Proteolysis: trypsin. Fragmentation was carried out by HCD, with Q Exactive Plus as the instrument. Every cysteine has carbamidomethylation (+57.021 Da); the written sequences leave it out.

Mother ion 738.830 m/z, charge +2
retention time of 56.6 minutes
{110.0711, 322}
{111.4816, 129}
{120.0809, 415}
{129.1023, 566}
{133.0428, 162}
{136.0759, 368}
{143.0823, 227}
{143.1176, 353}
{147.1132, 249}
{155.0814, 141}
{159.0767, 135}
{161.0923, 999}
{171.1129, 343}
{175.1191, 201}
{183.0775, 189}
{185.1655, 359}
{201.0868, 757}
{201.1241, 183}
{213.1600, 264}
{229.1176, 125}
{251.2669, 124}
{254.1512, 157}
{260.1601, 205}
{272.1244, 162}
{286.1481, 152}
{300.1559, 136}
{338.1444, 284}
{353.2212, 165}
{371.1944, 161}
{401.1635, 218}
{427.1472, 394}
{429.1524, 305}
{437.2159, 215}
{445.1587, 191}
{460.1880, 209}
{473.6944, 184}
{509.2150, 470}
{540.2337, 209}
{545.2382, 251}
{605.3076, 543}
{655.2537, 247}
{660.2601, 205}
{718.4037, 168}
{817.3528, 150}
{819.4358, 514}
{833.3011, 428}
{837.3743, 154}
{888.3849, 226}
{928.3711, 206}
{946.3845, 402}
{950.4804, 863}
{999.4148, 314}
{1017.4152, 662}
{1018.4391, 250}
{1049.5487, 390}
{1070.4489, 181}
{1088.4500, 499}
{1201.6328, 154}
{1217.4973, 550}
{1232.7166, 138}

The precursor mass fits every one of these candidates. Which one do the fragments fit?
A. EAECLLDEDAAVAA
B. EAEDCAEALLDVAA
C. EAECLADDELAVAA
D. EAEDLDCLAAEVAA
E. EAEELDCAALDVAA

Candidate D. The b and y ions that match come to 4 for A, 5 for B, 4 for C, 9 for D and 4 for E.

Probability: 0.99
Fragment annotation: 161.0923 y2 | 260.1601 y3 | 201.0868 b2 | 445.1587 b4 | 833.3011 b7 | 946.3845 b8 | 1017.4152 b9 | 1088.4500 b10 | 1217.4973 b11 | 143.0823 y2-18 | 371.1944 y4-18 | 183.0775 b2-18 | 427.1472 b4-18 | 540.2337 b5-18 | 655.2537 b6-18 | 928.3711 b8-18 | 999.4148 b9-18 | 1070.4489 b10-18 | 272.1244 int AAE | 300.1559 int AEV | 460.1880 int DCLA | 133.0428 imm. C(cam)